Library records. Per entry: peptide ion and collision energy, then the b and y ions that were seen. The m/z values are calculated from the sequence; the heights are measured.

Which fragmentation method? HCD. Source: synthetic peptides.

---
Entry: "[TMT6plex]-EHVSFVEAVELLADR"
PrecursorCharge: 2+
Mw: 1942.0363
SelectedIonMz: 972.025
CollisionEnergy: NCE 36
masses: [175.119, 290.146, 361.183, 474.267, 529.279, 564.798, 587.351, 595.340, 614.332, 678.854, 682.372, 716.394, 735.396, 815.462, 829.441, 886.499, 928.509, 1015.542, 1057.552, 1114.610, 1128.589, 1227.657, 1261.679, 1348.711]
heights: [100, 12, 9, 9, 37, 72, 39, 36, 17, 32, 27, 9, 7, 9, 23, 41, 17, 20, 22, 16, 12, 8, 19, 27]
label: ["y1", "y2", "y3", "y4", "b7(2+)", "b8(2+)", "y5", "b3", "b9(2+)", "b10(2+)", "b4", "y6", "b11(2+)", "y7", "b5", "y8", "b6", "y9", "b7", "y10", "b8", "b9", "y11", "y12"]

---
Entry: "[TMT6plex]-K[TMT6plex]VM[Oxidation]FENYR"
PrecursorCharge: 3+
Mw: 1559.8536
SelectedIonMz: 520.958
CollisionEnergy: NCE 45
masses: [175.119, 294.218, 338.182, 343.752, 417.270, 452.225, 490.804, 555.325, 581.268, 587.428, 686.497, 728.336]
heights: [100, 52, 19, 41, 13, 47, 3, 2, 14, 12, 4, 32]
label: ["y1", "b1(2+)", "y2", "b2(2+)", "b3(2+)", "y3", "b4(2+)", "b5(2+)", "y4", "b1", "b2", "y5"]

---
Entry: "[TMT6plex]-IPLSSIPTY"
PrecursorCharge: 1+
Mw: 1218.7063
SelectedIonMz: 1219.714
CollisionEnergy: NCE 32
masses: [283.129, 343.254, 380.182, 440.307, 493.266, 553.391, 640.423, 727.455, 840.539, 877.467, 937.592, 1038.640]
heights: [3, 83, 19, 5, 2, 15, 24, 100, 59, 7, 1, 3]
label: ["y2", "b1", "y3", "b2", "y4", "b3", "b4", "b5", "b6", "y8", "b7", "b8"]

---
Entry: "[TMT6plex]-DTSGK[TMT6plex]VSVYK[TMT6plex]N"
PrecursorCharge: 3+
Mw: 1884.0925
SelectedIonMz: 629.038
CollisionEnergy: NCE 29
masses: [133.061, 345.197, 446.245, 474.282, 490.319, 523.816, 533.277, 567.332, 590.298, 616.866, 648.408, 653.382, 676.919, 698.398, 720.435, 752.450, 770.959, 839.482, 938.551]
heights: [15, 100, 21, 56, 26, 90, 13, 77, 5, 77, 5, 49, 18, 28, 15, 13, 46, 28, 10]
label: ["y1", "b1", "b2", "b5(2+)", "y2", "b6(2+)", "b3", "b7(2+)", "b4", "b8(2+)", "y7(2+)", "y3", "y8(2+)", "b9(2+)", "y9(2+)", "y4", "y10(2+)", "y5", "y6"]

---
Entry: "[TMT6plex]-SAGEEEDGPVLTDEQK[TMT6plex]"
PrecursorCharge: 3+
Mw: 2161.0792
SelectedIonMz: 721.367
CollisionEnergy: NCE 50
masses: [317.202, 376.276, 388.239, 445.261, 504.334, 574.303, 633.377, 703.346, 748.404, 832.389, 849.452, 947.416, 962.536, 1004.437]
heights: [59, 84, 42, 68, 26, 100, 21, 64, 12, 22, 14, 63, 5, 41]
label: ["b1", "y1", "b2", "b3", "y2", "b4", "y3", "b5", "y4", "b6", "y5", "b7", "y6", "b8"]

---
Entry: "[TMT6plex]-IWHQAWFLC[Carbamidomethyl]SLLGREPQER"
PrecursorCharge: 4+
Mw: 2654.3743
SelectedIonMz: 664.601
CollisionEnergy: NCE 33
masses: [175.119, 304.162, 333.700, 343.254, 397.729, 407.712, 433.248, 436.223, 492.765, 526.287, 529.273, 529.334, 549.307, 592.823, 599.822, 656.364, 658.315, 666.393, 672.838, 729.380, 794.451, 802.914, 865.488, 895.954, 931.473, 995.502, 1051.568]
heights: [29, 2, 23, 27, 100, 1, 60, 3, 4, 11, 23, 25, 3, 12, 13, 6, 12, 67, 33, 49, 9, 75, 9, 72, 68, 19, 2]
label: ["y1", "y2", "b3(2+)", "b1", "b4(2+)", "y6(2+)", "b5(2+)", "y7(2+)", "y8(2+)", "b6(2+)", "y4", "b2", "y9(2+)", "y10(2+)", "b7(2+)", "b8(2+)", "y5", "b3", "y11(2+)", "y12(2+)", "b4", "y13(2+)", "b5", "y14(2+)", "y15(2+)", "y16(2+)", "b6"]

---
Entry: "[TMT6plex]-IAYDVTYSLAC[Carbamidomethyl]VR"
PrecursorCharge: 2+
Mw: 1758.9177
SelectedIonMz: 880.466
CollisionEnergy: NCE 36
masses: [175.119, 274.187, 343.254, 414.291, 434.218, 505.255, 577.355, 618.339, 692.382, 705.371, 791.450, 868.435, 892.498, 969.482, 1055.561, 1068.551, 1142.593, 1183.578, 1255.677, 1326.714, 1346.641, 1417.678]
heights: [46, 10, 100, 65, 7, 9, 16, 6, 68, 9, 20, 9, 18, 13, 5, 33, 7, 11, 2, 3, 8, 15]
label: ["y1", "y2", "b1", "b2", "y3", "y4", "b3", "y5", "b4", "y6", "b5", "y7", "b6", "y8", "b7", "y9", "b8", "y10", "b9", "b10", "y11", "y12"]

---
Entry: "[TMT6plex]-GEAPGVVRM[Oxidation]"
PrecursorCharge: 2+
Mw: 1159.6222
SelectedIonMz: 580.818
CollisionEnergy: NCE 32
masses: [166.053, 287.192, 416.234, 487.271, 498.295, 641.346, 674.365, 740.414, 745.403, 839.482]
heights: [12, 6, 35, 41, 100, 29, 12, 59, 12, 35]
label: ["y1", "b1", "b2", "b3", "b8(2+)", "b5", "y6", "b6", "y7", "b7"]

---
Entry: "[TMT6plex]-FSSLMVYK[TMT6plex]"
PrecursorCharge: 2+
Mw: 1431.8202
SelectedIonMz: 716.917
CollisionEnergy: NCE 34
masses: [376.276, 377.239, 464.271, 539.339, 551.303, 638.407, 664.387, 769.448, 795.427, 894.496, 969.564, 1056.596]
heights: [100, 100, 50, 100, 50, 50, 50, 50, 50, 50, 17, 33]
label: ["y1", "b1", "b2", "y2", "b3", "y3", "b4", "y4", "b5", "b6", "y6", "y7"]

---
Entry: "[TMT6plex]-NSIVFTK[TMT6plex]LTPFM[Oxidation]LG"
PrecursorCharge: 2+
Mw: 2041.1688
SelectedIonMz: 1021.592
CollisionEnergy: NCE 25
masses: [336.159, 344.213, 431.245, 544.329, 580.280, 624.889, 643.398, 681.328, 681.431, 731.955, 790.466, 794.412, 854.016, 891.514, 927.534, 984.076, 1151.670, 1248.772, 1252.717, 1361.856, 1399.786, 1462.903, 1498.854]
heights: [7, 13, 8, 24, 84, 10, 30, 17, 20, 100, 15, 7, 40, 9, 62, 89, 7, 8, 8, 17, 15, 55, 9]
label: ["y3", "b1", "b2", "b3", "y5", "b7(2+)", "b4", "y6", "b8(2+)", "b9(2+)", "b5", "y7", "b11(2+)", "b6", "b12(2+)", "b13(2+)", "y8", "b7", "y9", "b8", "y10", "b9", "y11"]